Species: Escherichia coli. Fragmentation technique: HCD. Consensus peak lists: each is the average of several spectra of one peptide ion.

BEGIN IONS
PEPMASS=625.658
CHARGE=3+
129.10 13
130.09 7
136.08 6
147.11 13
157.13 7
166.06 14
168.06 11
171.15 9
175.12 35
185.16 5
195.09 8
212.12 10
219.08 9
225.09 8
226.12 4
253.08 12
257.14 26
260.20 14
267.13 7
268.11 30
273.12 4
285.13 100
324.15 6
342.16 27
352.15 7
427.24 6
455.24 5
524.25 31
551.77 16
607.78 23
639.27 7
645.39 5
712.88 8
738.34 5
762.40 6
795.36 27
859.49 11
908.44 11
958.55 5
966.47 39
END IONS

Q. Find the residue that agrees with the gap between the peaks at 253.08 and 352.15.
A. The gap equals 99.07 and corresponds to valine (V), which has a residue mass of 99.07.

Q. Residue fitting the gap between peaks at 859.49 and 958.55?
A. The separation is 99.06, consistent with valine (V) at residue mass 99.07.

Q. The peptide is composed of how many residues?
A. Residues: 17.

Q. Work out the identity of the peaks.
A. y1 (147.11), y2 (260.20), y6 (645.39), y8 (859.49), y9 (958.55), y13++ (712.88), y14++ (762.40), b2 (253.08), b3 (352.15), y1-H2O (129.10), y1-NH3 (130.09), a2 (225.09), a3 (324.15), Y immonium (136.08)

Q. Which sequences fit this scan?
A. GY[+31.9898]VVTNNHVVDNATVIK
P(correct): 0.99

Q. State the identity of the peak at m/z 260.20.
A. For m/z 260.20, the assignment is y2: the last 2 residues (IK), charge 1+.

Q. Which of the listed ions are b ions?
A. b2 and b3.

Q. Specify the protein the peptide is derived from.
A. Periplasmic serine endoprotease DegP (degP, P0C0V0), residues 124 to 140.

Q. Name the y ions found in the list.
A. y1, y2, y6, y8, y9, y13 and y14.